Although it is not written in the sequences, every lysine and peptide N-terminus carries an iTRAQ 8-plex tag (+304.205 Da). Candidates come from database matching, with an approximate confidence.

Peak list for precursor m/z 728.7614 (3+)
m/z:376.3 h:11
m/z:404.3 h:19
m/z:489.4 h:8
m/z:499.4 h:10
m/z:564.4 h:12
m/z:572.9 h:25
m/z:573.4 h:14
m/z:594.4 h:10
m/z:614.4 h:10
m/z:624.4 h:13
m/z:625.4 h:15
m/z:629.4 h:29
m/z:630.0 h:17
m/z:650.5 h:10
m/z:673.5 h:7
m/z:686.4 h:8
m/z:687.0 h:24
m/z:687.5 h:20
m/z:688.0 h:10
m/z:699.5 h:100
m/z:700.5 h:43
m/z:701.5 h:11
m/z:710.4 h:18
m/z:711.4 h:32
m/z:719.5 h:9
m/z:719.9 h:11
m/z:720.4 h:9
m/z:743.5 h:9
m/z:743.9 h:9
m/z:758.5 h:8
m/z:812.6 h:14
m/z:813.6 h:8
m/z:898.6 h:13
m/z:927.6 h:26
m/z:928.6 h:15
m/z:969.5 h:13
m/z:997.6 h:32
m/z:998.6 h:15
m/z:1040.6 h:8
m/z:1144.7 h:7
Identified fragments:
- 489.4: y4
- 699.5: y6
- 812.6: y7
- 927.6: y8
- 1040.6: y9
- 594.4: y10^2
- 404.3: b1
- 673.5: b4
- 898.6: b7
- 997.6: b8
- 1144.7: b9
- 572.9: b9^2
- 629.4: b10^2
- 687.0: b11^2
- 743.5: b12^2
- 376.3: a1
- 700.5: y6 13C
- 928.6: y8 13C
- 998.6: b8 13C
Candidates:
* VAPTPAGVFIDIPISNIR [almost certain, 99%]
Modifications: only the fixed ones
Elemental formula: C94[13C]7H166N25[15N]O27
Mass error: +0.1 ppm
Protein: Dihydrolipoyllysine-residue acetyltransferase component of pyruvate dehydrogenase complex, mitochondrial (Dlat, P08461)
Protein's organism: Rattus norvegicus
Observed mass: 2183.262 Da
Order not shown by the fragments: A2-T4, P5-G7, P13-I14, S15-R18

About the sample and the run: The sample is from Rattus norvegicus. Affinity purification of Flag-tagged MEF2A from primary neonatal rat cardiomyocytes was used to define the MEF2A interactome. Sample details: strain: Sprague Dawley; material: primary neonatal cardiomyocytes; treatment: anti-Flag immunoprecipitation; medium: DMEM/F12 with 10% fetal bovine serum; mixed conditions: 3 Flag-MEF2A transfected and 3 non-transfected control IPs. Proteins were proteolysed with trypsin. Acquisition: CID on Orbitrap Fusion. Expect fragment mass errors of up to 0.5 m/z.